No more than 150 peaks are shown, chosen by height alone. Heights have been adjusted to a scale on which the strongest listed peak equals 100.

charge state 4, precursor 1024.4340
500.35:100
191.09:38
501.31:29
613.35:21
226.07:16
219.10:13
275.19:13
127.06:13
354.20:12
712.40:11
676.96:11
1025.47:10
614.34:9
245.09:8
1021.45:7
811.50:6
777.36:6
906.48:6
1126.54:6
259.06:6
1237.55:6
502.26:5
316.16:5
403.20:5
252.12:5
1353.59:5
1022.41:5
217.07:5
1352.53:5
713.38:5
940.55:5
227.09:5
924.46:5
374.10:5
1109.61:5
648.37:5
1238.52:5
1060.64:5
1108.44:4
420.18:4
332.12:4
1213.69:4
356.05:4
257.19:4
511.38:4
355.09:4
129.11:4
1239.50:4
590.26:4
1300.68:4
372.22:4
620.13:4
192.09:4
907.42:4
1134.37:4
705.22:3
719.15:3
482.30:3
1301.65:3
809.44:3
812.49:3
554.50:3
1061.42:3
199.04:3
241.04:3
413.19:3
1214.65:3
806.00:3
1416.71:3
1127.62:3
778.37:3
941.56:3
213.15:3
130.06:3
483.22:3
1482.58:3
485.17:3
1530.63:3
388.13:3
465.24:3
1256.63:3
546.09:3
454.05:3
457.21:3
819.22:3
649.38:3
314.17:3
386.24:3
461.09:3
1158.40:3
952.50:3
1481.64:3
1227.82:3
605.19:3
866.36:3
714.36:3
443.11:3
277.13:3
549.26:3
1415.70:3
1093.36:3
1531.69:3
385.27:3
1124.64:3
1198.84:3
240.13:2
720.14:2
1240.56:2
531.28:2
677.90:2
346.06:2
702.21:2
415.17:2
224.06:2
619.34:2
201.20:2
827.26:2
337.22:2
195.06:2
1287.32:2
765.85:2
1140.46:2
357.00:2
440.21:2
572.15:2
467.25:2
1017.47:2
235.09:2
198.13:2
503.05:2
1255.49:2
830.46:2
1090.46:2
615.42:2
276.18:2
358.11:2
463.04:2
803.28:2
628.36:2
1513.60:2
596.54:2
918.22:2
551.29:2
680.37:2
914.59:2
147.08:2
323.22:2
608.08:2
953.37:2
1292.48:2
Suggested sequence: M(+15.99)APPPKEVEEDSEDEEM(+15.99)SEDEEDDSSGEEVVIPQKK, secure
Chemical formula: C166H260N40O76S2 | Share of listed intensity explained: 41% | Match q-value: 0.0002 | Protein match: Nucleolin (NCL, P19338) | Taxon: Homo sapiens | Measured neutral mass: 4093.707 Da
Peaks accounted for:
147.08: y(1)
275.19: y(2)
403.20: y(3)
500.35: y(4)
613.35: y(5)
712.40: y(6)
811.50: y(7)
940.55: y(8)
1126.54: y(10)
1213.69: y(11)
1300.68: y(12)
1415.70: y(13)
1530.63: y(14)
219.10: b(2)
316.16: b(3)
413.19: b(4)
866.36: b(8)
191.09: a(2)
501.31: y(4) isotope
614.34: y(5) isotope
713.38: y(6) isotope
812.49: y(7) isotope
941.56: y(8) isotope
1127.62: y(10) isotope
1214.65: y(11) isotope
1301.65: y(12) isotope
1531.69: y(14) isotope

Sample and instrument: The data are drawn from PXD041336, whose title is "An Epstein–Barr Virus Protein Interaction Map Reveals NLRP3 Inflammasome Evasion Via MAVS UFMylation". Sample: Homo sapiens. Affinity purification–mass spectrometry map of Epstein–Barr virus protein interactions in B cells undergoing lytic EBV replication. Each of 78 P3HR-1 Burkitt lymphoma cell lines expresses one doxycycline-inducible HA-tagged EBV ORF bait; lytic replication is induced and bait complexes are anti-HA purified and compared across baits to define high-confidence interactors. Experimental condition: strain: P3HR-1 ZHT/RHT (Burkitt lymphoma B cell line, type II EBV); material: cells; genotype: doxycycline-inducible HA-tagged EBV ORF; treatment: lytic induction (4-hydroxytamoxifen 400 nM and sodium butyrate 500 µM) plus doxycycline 5 µg/ml bait induction; time: 24 h lytic induction, 15 h doxycycline; medium: RPMI-1640 with 10% FBS; extract: anti-HA affinity purification, HA peptide elution. Digest: trypsin. Fragmentation by HCD; spectra measured on Orbitrap Fusion Lumos. Fragment tolerance: 0.5 m/z.